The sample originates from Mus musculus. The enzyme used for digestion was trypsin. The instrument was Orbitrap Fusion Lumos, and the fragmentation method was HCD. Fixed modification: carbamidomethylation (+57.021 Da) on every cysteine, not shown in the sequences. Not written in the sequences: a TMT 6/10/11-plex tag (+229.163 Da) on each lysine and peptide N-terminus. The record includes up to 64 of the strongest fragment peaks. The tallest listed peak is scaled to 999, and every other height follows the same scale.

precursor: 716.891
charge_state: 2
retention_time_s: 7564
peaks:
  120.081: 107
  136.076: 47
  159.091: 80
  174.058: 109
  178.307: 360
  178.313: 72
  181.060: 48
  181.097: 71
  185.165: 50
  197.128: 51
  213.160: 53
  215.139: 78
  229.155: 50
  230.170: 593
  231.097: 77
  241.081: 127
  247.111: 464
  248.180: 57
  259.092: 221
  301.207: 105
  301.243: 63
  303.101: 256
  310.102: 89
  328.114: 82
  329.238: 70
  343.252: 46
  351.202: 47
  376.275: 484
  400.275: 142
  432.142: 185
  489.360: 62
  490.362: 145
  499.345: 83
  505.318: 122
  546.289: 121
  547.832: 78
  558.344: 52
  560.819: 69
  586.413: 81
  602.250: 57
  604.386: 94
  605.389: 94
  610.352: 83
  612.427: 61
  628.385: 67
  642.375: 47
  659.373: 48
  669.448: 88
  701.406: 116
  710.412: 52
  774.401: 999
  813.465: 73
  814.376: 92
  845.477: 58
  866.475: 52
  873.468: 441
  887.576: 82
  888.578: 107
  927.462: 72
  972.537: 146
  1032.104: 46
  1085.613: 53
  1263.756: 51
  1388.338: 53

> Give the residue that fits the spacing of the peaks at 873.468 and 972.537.
Delta = 99.069; match: valine (V) (residue mass 99.068).

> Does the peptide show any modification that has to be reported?
Modifications to report: none.

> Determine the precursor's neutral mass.
That works out to 1431.767 Da: (m/z − 1.00728) × 2.

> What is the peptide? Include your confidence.
AMNLDVVLTPM (confidence 99%)

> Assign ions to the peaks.
774.401 = b5, 230.170 = intact tag, 247.111 = y2, 873.468 = b6, 972.537 = b7, 546.289 = b3, 301.207 = b1, 845.477 = a6, 1085.613 = b8, 659.373 = b4

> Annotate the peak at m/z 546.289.
The peak at m/z 546.289 is assigned to b3, which represents the first 3 residues (AMN), charge 1+.

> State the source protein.
Fatty-acid amide hydrolase 1 (Faah, O08914), residues 464 to 474.

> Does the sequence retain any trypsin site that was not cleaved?
No missed sites.